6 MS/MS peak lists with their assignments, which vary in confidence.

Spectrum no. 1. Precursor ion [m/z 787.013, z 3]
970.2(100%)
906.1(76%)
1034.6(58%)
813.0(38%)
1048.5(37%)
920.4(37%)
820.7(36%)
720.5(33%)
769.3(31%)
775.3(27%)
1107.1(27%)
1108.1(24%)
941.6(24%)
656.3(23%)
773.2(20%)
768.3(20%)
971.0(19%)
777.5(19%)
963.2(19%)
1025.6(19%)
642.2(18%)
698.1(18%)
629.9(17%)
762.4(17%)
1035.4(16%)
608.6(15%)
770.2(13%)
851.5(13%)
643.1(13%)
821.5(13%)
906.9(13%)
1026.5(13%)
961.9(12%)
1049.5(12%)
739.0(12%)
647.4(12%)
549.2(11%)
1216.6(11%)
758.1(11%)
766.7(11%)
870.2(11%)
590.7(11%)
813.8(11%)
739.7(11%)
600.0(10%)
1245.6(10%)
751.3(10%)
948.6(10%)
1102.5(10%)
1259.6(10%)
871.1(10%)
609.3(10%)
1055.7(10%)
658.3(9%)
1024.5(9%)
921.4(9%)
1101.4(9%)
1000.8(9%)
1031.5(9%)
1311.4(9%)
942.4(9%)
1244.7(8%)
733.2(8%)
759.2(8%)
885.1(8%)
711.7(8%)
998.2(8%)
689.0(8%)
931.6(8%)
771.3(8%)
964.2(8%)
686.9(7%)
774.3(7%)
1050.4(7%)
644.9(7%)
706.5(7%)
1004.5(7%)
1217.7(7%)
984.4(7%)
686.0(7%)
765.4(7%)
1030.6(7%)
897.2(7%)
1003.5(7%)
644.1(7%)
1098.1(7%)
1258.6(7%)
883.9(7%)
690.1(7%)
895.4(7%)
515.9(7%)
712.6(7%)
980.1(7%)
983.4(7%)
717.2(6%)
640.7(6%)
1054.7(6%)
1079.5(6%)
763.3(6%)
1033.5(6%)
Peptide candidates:
1) SGFEGAWTENPLQFDNSYFK + a sodium ion in place of a proton (+21.982 Da) (site open) 90%
Observed mass: 2358.017 Da
Peak annotations:
549.2 b6
600.0 b11++
629.9 y10++
656.3 b12++
658.3 y5
686.9 y11++
717.2 b7-H2O
720.5 b13++
762.4 y12++
773.2 y6
774.3 y6 isotope
813.0 y13++
851.5 b15++
906.1 y14++
920.4 y7
921.4 y7 isotope
941.6 y15++
970.2 y16++
1033.5 b18++
1034.6 y17++
1048.5 y8
1049.5 y8 isotope
1101.4 b10
1107.1 b19++
1258.6 y10
1311.4 b12

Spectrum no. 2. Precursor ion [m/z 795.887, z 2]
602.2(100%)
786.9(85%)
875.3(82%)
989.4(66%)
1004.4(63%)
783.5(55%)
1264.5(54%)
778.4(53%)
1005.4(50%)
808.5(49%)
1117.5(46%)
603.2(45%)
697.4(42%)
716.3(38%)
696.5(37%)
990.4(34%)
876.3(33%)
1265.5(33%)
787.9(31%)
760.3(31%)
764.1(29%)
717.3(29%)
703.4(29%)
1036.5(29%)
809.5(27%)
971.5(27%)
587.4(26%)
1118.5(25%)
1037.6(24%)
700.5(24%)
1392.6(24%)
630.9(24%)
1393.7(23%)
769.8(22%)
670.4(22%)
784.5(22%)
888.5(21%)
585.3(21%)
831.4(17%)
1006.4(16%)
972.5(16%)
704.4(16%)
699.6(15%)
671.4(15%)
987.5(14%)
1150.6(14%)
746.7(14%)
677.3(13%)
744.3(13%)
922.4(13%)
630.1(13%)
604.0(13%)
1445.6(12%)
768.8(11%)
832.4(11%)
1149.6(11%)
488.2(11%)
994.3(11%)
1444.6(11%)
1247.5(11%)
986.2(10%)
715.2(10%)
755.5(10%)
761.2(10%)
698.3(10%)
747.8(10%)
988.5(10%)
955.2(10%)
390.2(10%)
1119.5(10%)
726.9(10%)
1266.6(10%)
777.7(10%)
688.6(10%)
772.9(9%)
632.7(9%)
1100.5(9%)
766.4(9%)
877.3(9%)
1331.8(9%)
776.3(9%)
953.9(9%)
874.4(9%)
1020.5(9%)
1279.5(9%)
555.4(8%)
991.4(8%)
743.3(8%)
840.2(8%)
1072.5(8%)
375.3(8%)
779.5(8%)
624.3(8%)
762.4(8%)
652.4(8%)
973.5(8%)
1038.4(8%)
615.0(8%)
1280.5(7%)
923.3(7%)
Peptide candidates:
1) VVGAFLEN[Deamidated]GTPDENK 98%
Molecular formula: C69H107N17O26 | Theoretical neutral mass: 1589.7573 Da | Backbone bonds with an ion: 10 of 14 | Observed mass: 1589.759 Da | Residues the ladder does not order: G3-A4, P11-D12, E13-N14
Peak annotations:
390.2 y3
587.4 b6
602.2 y5
603.2 y5 isotope
632.7 y11++
703.4 y6
704.4 y6 isotope
716.3 b7
743.3 y7-NH3
760.3 y7
761.2 y7 isotope
786.9 precursor-H2O++
831.4 b8
832.4 b8 isotope
875.3 y8
876.3 y8 isotope
888.5 b9
971.5 b10-H2O
972.5 b10-H2O isotope
989.4 b10
990.4 b10 isotope
1004.4 y9
1005.4 y9 isotope
1117.5 y10
1118.5 y10 isotope
1247.5 y11-NH3
1264.5 y11
1265.5 y11 isotope
1392.6 y13
1393.7 y13 isotope
1444.6 b14
1445.6 b14 isotope

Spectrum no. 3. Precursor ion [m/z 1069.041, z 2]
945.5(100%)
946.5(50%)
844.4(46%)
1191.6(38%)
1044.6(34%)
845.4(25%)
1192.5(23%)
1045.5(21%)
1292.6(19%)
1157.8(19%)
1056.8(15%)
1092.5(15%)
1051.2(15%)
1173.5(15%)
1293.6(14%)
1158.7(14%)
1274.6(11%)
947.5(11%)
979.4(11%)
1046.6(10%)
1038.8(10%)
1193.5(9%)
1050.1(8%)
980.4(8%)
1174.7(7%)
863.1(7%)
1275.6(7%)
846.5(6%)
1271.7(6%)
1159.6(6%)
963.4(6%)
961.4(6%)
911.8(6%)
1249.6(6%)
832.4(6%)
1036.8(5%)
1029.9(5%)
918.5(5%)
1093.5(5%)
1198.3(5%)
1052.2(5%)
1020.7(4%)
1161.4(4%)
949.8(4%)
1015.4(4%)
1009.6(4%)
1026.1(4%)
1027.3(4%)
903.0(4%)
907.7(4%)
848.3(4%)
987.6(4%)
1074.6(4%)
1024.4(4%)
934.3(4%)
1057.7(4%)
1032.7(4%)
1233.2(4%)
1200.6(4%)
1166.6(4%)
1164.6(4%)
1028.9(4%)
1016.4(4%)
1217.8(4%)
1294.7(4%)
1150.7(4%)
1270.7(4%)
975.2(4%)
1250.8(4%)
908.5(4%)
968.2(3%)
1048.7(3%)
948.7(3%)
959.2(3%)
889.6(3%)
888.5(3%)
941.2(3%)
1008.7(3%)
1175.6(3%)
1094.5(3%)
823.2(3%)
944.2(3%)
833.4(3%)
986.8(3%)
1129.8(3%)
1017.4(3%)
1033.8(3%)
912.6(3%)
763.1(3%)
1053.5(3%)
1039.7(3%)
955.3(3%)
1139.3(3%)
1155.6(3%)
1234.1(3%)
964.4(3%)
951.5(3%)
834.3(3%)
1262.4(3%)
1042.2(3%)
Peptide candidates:
1) ESYIEDELLVTPDLSVASR selected as M+1 90%
Molecular formula: C93H150N22O35 | Theoretical neutral mass: 2135.0634 Da | Backbone bonds with an ion: 5 of 18 | Observed mass: 2136.067 Da (M+1 peak) | Residues the ladder does not order: E1-E7, P12-R19
Peak annotations:
844.4 y8
845.4 y8 isotope
848.3 b7-H2O
945.5 y9
946.5 y9 isotope
961.4 b8-H2O
979.4 b8
980.4 b8 isotope
1044.6 y10
1045.5 y10 isotope
1092.5 b9
1093.5 b9 isotope
1157.8 y11
1158.7 y11 isotope
1173.5 b10-H2O
1174.7 b10-H2O isotope
1191.6 b10
1192.5 b10 isotope
1270.7 y12
1274.6 b11-H2O
1275.6 b11-H2O isotope
1292.6 b11
1293.6 b11 isotope

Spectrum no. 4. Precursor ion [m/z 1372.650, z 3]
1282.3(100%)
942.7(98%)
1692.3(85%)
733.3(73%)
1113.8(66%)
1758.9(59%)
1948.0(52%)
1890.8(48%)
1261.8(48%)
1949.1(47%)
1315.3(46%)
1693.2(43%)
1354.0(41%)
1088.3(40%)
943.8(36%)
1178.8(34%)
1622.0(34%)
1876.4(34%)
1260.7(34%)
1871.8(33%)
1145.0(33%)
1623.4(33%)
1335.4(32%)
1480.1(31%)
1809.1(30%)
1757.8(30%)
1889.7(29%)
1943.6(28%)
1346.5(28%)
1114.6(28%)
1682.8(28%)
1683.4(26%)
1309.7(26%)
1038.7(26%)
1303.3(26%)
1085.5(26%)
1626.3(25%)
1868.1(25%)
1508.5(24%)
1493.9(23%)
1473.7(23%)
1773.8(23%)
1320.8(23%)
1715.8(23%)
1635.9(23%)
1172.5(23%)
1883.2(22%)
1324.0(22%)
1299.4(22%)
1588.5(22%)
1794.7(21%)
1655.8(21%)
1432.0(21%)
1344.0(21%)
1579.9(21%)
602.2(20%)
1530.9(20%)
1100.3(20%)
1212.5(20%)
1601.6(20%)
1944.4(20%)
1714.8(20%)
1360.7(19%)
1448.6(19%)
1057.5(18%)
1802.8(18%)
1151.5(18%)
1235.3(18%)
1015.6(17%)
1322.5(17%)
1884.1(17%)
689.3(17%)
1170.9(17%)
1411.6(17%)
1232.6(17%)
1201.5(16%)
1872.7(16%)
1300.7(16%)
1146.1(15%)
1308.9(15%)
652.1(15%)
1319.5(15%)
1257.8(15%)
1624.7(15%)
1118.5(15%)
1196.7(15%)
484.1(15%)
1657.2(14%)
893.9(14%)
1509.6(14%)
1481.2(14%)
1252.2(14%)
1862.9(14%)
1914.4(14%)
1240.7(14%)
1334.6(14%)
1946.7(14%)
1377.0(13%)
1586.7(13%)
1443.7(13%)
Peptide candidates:
1) VEGEEGSPSTGDSADETQLGPSTPPDLTQC[Carbamidomethyl]LLIMPSSAIK selected as M+1 75%
2) VEGEEGSPSTGDSADETQ[Deamidated]LGPSTPPDLTQC[Carbamidomethyl]LLIMPSSAIK 15%
Observed mass: 4114.928 Da (M+1 peak)
Peak annotations (top candidate):
602.2 y6
733.3 y7
942.7 y17++
1085.5 y20++
1113.8 y21++
1232.6 b13 or y11
1360.7 y12
1622.0 y31++
1626.3 b32-H2O++
1692.3 b33++
1714.8 y33++
1871.8 b19-H2O
1872.7 b19-H2O isotope
1889.7 b19
1946.7 b20

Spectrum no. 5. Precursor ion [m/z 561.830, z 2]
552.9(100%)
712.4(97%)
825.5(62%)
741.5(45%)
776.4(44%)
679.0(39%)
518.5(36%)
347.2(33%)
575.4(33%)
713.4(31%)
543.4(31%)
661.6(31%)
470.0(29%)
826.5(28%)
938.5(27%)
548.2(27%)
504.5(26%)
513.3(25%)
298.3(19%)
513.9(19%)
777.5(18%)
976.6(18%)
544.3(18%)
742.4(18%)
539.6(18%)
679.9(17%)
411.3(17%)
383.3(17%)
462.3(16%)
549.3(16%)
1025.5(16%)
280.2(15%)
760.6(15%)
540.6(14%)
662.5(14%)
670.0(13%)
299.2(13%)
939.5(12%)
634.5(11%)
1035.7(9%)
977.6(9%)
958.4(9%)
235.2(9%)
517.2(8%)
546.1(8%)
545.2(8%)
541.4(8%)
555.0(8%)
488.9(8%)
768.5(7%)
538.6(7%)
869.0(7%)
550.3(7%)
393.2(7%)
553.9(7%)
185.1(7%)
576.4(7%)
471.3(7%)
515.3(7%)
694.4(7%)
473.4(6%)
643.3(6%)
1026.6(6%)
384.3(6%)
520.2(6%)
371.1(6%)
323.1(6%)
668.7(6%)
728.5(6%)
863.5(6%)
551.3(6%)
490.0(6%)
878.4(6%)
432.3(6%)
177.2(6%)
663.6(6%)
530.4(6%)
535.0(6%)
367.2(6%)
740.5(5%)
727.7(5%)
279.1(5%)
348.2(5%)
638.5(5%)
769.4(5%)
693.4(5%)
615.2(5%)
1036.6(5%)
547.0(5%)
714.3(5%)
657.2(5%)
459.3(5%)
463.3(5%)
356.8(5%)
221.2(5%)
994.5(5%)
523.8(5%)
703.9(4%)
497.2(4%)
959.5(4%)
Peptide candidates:
1) PSILHLDSLK 99%
Molecular formula: C51H87N13O15 | Theoretical neutral mass: 1121.6445 Da | Backbone bonds with an ion: 9 of 9 | Observed mass: 1121.645 Da | Residues the ladder does not order: none
Peak annotations:
185.1 b2
280.2 b3-H2O
298.3 b3
347.2 y3
383.3 a4
393.2 b4-H2O
411.3 b4
462.3 y4
463.3 y4 isotope
470.0 y8++
513.3 y9++
530.4 b5-H2O
548.2 b5
552.9 precursor-H2O++
575.4 y5
576.4 y5 isotope
643.3 b6-H2O
694.4 y6-H2O
712.4 y6
713.4 y6 isotope
776.4 b7
777.5 b7 isotope
825.5 y7
826.5 y7 isotope
863.5 b8
938.5 y8
939.5 y8 isotope
958.4 b9-H2O
959.5 b9-H2O isotope
976.6 b9
977.6 b9 isotope
1025.5 y9
1026.6 y9 isotope

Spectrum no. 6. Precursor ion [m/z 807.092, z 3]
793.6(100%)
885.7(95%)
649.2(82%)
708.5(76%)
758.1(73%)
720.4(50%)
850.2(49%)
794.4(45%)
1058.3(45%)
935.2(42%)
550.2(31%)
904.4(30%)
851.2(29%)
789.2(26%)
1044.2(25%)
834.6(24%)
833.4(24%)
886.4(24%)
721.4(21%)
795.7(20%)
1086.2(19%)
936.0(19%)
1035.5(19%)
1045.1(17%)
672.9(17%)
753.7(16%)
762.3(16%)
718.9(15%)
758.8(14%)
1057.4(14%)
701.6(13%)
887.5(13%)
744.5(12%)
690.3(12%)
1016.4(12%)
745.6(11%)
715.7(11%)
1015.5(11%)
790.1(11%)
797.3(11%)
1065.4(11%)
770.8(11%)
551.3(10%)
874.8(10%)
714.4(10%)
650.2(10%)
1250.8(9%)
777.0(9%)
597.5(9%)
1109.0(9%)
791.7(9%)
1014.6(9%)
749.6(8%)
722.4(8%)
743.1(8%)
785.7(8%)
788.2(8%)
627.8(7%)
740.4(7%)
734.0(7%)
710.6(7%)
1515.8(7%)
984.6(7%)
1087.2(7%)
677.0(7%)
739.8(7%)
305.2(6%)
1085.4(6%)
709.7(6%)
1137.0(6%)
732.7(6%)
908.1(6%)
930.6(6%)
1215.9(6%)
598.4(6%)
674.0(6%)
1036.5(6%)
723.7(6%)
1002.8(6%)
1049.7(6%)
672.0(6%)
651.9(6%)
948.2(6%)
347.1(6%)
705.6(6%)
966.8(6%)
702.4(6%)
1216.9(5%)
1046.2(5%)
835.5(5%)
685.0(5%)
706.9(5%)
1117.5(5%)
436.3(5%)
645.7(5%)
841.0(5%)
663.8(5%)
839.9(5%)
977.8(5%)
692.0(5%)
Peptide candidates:
1) ALFPTSEQELVEAVALAVNMGTK selected as M+1 99%
Molecular formula: C107H176N26O35S | Theoretical neutral mass: 2417.2512 Da | Backbone bonds with an ion: 12 of 22 | Observed mass: 2418.254 Da (M+1 peak) | Residues the ladder does not order: A1-L2, P4-L10, V11-E12, A13-V14, T22-K23
Peak annotations:
305.2 y3
436.3 y4
550.2 y5
551.3 y5 isotope
649.2 y6
650.2 y6 isotope
651.9 y13++
663.8 b12-H2O++
672.9 b12++
702.4 y7-H2O
708.5 y14++ or b13++
720.4 y7
721.4 y7 isotope
758.1 b14++
793.6 b15++
833.4 y8
841.0 b16-H2O++
850.2 b16++
885.7 b17++
886.4 y9-H2O
887.5 y9-H2O isotope
904.4 y9
935.2 b18++
1044.2 y20++
1086.2 b21++
1117.5 y21++

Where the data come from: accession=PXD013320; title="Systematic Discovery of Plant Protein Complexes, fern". The sample was taken from Ceratopteris richardii. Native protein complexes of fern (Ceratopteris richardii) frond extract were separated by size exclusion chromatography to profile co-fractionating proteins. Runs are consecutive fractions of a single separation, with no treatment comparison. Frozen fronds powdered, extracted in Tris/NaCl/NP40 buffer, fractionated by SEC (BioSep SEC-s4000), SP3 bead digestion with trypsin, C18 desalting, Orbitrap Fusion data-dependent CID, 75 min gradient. The sample: run type: fraction series; material: frond extract; extract: native extract, size exclusion chromatography. Proteins were cut into peptides with trypsin. Spectrometer: Orbitrap Fusion. Fragment m/z values are accurate only to about 0.5.